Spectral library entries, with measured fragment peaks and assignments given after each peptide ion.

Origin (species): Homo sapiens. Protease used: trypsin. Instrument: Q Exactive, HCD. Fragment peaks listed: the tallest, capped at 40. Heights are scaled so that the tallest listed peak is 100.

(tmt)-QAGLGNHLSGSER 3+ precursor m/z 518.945
102.055 2 E immonium
110.072 100 H immonium
112.087 4 R-NH3 immonium
115.087 2
116.071 4
149.045 4
158.092 6 y1-NH3
167.055 8
175.119 20 y1
190.061 3
217.082 3 int SE
218.056 4
223.155 5 int HL-CO
230.170 11 intact tag
251.150 4 int HL
264.109 4
269.124 3
299.062 27
330.234 4 a1
344.976 6
358.229 13 b1
359.028 2
429.266 8 b2
431.740 14
440.253 6
445.738 4 b7-NH3²⁺
448.214 7 y4
454.250 3 b7²⁺
486.287 18 b3
517.236 3 y5-H2O
535.247 38 y5
571.376 4 a4
599.371 10 b4
648.331 20 y6
656.392 13 b5
673.417 2
725.413 3
742.439 6 a6
770.435 28 b6
785.389 2 y7
Posterior probability: 99%

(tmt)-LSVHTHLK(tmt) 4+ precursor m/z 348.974
101.060 3
110.072 100 H immonium
146.081 2
156.077 3
166.061 2
166.097 3
167.093 5
174.593 4
175.119 2
193.108 3
195.088 6
211.119 6 int HT-CO
221.103 4 int HT-H2O
230.170 42 intact tag
239.114 12 int HT
248.181 5
276.144 3
292.846 6
301.207 5
313.713 4 y3²⁺
314.136 4
315.259 9 a1
333.710 3 b4²⁺
343.254 21 b1
375.229 2 b5-H2O²⁺
376.275 42 y1
402.291 5 a2
412.276 5 b2-H2O
414.291 4
415.294 5
423.761 2 y5-H2O²⁺
429.761 4
430.286 24 b2
489.360 15 y2
501.359 4 a3
511.345 2 b3-H2O
529.354 10 b3
626.418 4 y3
666.413 3 b4
749.451 3 b5-H2O
Posterior probability: 99%

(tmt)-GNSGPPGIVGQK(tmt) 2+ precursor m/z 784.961
107.967 6
110.072 9
136.076 5
138.055 15
155.081 7 int GP
171.076 6
173.149 8
175.119 10
176.159 5
186.153 8
188.160 7
230.170 100 intact tag
248.180 26
287.191 14 b1
373.239 9 a2
376.275 30 y1
401.234 16 b2
416.234 6
460.272 14 a3
469.177 14
488.266 16 b3
504.334 8 y2
512.821 9 y8²⁺
517.293 7 a4
545.288 34 b4
561.355 36 y3
629.233 6
642.340 7 b5
660.423 17 y4
776.448 10 precursor-NH3²⁺
796.415 11 b7
830.529 6 y6
881.505 7 a8
909.501 13 b8
927.588 9 y7
933.006 7
1008.567 8 b9
1024.631 11 y8
1411.786 12
1413.797 14
Posterior probability: 99%

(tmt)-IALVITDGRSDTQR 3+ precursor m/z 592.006
110.072 26
136.076 15
143.081 20
158.092 14 y1-NH3
171.076 25
175.119 58 y1
226.119 14
230.170 100 intact tag
239.095 22
285.009 45
299.062 27
315.259 17 a1
343.254 30 b1
355.070 52
376.275 54
400.275 62
404.225 20 y3
410.206 35 y7²⁺
414.291 23 b2
430.286 15
477.284 22
477.323 12
486.290 12
489.360 14
527.375 29 b3
558.344 16
576.392 42
598.331 40
610.412 12
626.444 24 b4
667.433 52
675.460 22
715.409 14
730.392 38
738.470 12
747.419 13
748.875 21
804.502 13
805.399 22
982.530 20
Posterior probability: 99%

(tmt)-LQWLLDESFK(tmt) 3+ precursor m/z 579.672
102.055 13 E immonium
110.072 8
120.081 66 F immonium
136.076 11
159.092 50 W immonium
173.149 6
181.061 6
183.112 5
185.055 6
187.086 7
199.071 6 int ES-H2O
201.123 5 int LD-CO
207.113 11
217.082 12 int ES
229.118 11 int LD
230.170 98 intact tag
245.077 16 int DE
248.181 8
306.688 5
315.202 8
315.259 19 a1
343.254 40 b1
360.280 6
376.275 91 y1
434.246 7
443.318 9 a2
471.312 100 b2
473.325 6
523.344 46 y2
528.334 6
610.375 37 y3
629.396 28 a3
641.418 8
657.391 78 b3
721.408 6 y4-H2O
739.417 11 y4
742.479 6 a4
770.475 35 b4
854.444 14 y5
998.588 6 b6
Posterior probability: 99%